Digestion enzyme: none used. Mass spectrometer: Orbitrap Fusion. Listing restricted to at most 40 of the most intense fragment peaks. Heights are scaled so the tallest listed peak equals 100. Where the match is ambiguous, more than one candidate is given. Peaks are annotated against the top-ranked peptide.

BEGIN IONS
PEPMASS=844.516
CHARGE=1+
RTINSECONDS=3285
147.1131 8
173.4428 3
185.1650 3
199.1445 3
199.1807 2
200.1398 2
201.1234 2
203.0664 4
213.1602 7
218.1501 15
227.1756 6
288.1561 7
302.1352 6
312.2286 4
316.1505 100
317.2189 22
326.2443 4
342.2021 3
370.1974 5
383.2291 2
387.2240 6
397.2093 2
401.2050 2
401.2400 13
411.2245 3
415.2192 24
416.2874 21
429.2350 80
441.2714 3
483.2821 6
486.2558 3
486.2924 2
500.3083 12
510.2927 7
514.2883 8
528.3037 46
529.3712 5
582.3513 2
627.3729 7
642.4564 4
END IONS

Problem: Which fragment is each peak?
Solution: 147.1131 = y_1, 218.1501 = y_2, 317.2189 = y_3, 416.2874 = y_4, 529.3712 = y_5, 642.4564 = y_6, 203.0664 = b_2, 316.1505 = b_3, 429.2350 = b_4, 528.3037 = b_5, 627.3729 = b_6, 200.1398 = y_2-H2O, 411.2245 = b_4-H2O, 510.2927 = b_5-H2O, 288.1561 = a_3, 401.2400 = a_4, 500.3083 = a_5, 185.1650 = internal IV-CO, 199.1445 = internal VV, 199.1807 = internal II-CO, 213.1602 = internal IV, 227.1756 = internal II, 312.2286 = internal IVV, 326.2443 = internal IIV, 342.2021 = internal DII, 441.2714 = internal DIIV

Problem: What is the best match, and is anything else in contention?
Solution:
1. SDIIVVAK (prob. 99%)